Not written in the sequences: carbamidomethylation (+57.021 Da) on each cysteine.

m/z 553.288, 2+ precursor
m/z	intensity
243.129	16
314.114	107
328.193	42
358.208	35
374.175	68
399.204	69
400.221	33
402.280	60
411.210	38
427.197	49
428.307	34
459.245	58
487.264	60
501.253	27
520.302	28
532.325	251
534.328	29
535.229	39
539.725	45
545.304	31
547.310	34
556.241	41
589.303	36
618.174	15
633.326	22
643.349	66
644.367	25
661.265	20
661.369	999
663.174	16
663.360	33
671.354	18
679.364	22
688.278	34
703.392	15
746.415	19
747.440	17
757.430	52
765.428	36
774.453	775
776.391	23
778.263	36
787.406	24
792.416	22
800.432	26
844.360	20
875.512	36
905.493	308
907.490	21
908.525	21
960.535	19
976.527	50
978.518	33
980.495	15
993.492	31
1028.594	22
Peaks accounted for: 314.11: b3-18; 374.18: MLE internal; 427.20: b4-18; 532.33: y4; 556.24: b5-18; 661.37: y5; 757.43: y6-17; 774.45: y6; 905.49: y7; 976.53: y8
Leading candidate: EAMLEMLLR (prob. 99%)
Mods: none | Elemental formula: C47H84N12O14S2 | Share of listed intensity explained: 66% | Protein: Sperm-associated antigen 8 (Spag8, Q3V0Q6)

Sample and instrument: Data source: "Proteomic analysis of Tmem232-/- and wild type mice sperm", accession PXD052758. Biological source: Mus musculus. Conditions of this sample: material: sperm from caudal epididymis; time: 8 weeks old; multiplexed genotypes: Tmem232 knockout and wild type. The proteins were cleaved with trypsin. Measurements were performed with timsTOF Pro as the instrument. Charge deconvolution was applied to those fragments whose charge was readable.